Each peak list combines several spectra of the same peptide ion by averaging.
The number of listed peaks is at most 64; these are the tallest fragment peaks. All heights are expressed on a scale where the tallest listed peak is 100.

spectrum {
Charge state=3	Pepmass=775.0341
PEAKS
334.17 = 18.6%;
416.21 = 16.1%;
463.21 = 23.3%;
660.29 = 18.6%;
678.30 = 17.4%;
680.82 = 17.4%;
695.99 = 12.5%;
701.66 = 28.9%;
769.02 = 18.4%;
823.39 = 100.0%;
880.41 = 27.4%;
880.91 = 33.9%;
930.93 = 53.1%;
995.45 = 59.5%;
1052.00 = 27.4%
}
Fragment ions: y(4) 416.21; y(12)^2+ 680.82; y(15)^2+ +PST 823.39; y(16)^2+ +N 880.41; y(17)^2+ +T 930.93; y(18)^2+ +E 995.45; y(19)^2+ +L 1052.00; y(19)^3+ 701.66; b(3) +GYL 334.17; b(4) +E 463.21; b(6) +TN 678.30; b(6)-H2O 660.29; precursor-H2O^3+ 769.02; y(16)^2+ isotope 880.91
Top candidate: GYLETNPSTSPEHYFIAPDGK
Estimated confidence: 90%
PTMs: none | Elemental formula: C105H151N25O35 | Share of listed intensity explained: 97% | Bonds covered: 7 of 20

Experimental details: Species: Zea mays. Tandem mass spectra were obtained by CID.